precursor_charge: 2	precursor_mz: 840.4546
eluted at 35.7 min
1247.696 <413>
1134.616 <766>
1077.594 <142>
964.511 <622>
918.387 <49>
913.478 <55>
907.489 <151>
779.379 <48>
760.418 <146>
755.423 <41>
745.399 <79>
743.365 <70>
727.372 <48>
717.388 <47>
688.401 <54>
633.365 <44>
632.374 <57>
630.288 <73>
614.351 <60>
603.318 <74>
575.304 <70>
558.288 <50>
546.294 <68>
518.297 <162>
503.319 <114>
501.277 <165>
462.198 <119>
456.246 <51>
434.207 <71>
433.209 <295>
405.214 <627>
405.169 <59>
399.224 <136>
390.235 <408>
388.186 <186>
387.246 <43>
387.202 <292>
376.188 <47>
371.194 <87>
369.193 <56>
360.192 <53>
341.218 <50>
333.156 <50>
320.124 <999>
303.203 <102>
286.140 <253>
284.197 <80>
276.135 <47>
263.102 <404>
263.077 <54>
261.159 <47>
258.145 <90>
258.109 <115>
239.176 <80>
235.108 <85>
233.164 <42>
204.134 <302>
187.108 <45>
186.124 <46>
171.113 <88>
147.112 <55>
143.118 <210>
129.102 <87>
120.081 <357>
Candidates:
* FDGILGLGFQEISVGK (firm)
Modified residues: none | Theoretical neutral mass: 1678.8930 Da | Error: +1.0 ppm | Matched intensity: 79% | Bond coverage: 13 of 15
Peak annotations: 120.081 (immonium F); 129.102 (y1-H2O); 143.118 (int. GI-CO); 147.112 (y1); 171.113 (int. GI); 186.124 (y2-H2O); 187.108 (y2-NH3); 204.134 (y2); 235.108 (a2); 258.109 (int. QE); 263.102 (b2); 276.135 (int. FQ); 284.197 (int. GIL); 286.140 (int. DGI); 303.203 (y3); 320.124 (b3); 333.156 (int. GFQ); 341.218 (int. GILG); 371.194 (int. QEI); 390.235 (y4); 399.224 (int. DGIL); 405.214 (a4); 433.209 (b4); 462.198 (int. GFQE); 503.319 (y5); 518.297 (a5); 546.294 (b5); 603.318 (b6); 614.351 (y6-H2O); 760.418 (y7); 907.489 (y8); 964.511 (y9); 1077.594 (y10); 1134.616 (y11); 1247.696 (y12)

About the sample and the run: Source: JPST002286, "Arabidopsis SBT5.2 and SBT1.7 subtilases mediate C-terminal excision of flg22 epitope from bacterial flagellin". Conditions of this sample: organism: Arabidopsis thaliana; strain: Columbia; material: native 2D gel piece of submerged culture medium; genotype: wild type; medium: B5 liquid medium with 1% sucrose; extract: in-gel Lys-C/trypsin digest. Proteolysis was carried out with trypsin. Data were collected with HCD fragmentation on Q Exactive.